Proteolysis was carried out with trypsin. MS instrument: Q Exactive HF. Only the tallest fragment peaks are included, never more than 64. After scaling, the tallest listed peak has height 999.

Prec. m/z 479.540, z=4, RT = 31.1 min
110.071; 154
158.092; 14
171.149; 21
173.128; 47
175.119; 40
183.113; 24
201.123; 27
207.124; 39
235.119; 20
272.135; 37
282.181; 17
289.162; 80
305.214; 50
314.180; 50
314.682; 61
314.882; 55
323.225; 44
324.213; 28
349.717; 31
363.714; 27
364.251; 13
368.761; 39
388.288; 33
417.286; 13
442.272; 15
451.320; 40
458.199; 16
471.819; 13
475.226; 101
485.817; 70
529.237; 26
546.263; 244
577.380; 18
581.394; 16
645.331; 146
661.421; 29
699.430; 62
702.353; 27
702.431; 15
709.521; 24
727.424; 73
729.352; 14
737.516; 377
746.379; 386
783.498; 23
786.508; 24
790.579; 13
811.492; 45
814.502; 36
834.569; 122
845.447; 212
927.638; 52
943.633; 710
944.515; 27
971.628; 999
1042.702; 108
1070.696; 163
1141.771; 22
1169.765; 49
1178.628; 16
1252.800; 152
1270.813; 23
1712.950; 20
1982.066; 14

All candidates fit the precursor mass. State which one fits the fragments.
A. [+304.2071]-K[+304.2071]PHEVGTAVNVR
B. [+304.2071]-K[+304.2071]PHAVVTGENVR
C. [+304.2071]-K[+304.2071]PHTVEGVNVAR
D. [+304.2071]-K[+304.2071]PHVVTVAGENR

D ([+304.2071]-K[+304.2071]PHVVTVAGENR). The b and y ion matches total 6 for A, 6 for B, 6 for C and 15 for D.

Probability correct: 99%
Identified fragments: 175.119 (y1); 289.162 (y2); 475.226 (y4); 546.263 (y5); 645.331 (y6); 746.379 (y7); 845.447 (y8); 944.515 (y9); 1178.628 (y11); 737.516 (b1); 834.569 (b2); 971.628 (b3); 1070.696 (b4); 1169.765 (b5); 1270.813 (b6); 158.092 (y1-NH3); 272.135 (y2-NH3); 458.199 (y4-NH3); 529.237 (y5-NH3); 729.352 (y7-NH3); 1252.800 (b6-H2O); 709.521 (a1); 943.633 (a3); 1042.702 (a4); 1141.771 (a5); 173.128 (int. VT-CO); 183.113 (int. VT-H2O); 201.123 (int. VT); 207.124 (int. PH-CO); 235.119 (int. PH); 110.071 (imm H); 305.214 (intact tag)